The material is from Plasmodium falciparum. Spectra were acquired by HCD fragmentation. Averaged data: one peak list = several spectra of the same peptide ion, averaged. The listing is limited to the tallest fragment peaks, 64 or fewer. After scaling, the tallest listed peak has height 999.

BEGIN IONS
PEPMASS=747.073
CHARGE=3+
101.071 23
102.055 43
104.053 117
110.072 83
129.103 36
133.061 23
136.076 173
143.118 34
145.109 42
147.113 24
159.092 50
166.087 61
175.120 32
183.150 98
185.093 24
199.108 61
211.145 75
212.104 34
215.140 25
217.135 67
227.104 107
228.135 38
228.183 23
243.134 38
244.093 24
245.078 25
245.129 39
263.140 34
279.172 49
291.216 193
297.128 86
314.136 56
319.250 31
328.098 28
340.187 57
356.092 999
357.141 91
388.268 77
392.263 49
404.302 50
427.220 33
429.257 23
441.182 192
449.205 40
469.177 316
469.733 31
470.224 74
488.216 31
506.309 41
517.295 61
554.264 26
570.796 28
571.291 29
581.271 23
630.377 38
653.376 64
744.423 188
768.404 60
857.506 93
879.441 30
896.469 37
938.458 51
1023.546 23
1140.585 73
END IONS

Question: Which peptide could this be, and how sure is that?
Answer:
1. (+144.10)-VLC(+57.02)LNILEPFQDFNTK(+144.10) (almost certain)

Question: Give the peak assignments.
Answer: 291.216 (y1+), 744.423 (b5+), 857.506 (b6+), 1140.585 (y8+), 653.376 (y4+), 517.295 (b3+), 768.404 (y5+), 392.263 (y2+), 102.055 (E immonium), 145.109 (whole tag), 506.309 (y3+), 630.377 (b4+), 896.469 (y6+), 879.441 (y6-NH3+), 571.291 (y8++ 13C), 570.796 (y8++), 101.071 (Q immonium)

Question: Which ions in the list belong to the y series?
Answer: y1, y2, y3, y4, y5, y6 and y8.

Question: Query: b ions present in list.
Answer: b3, b4, b5 and b6.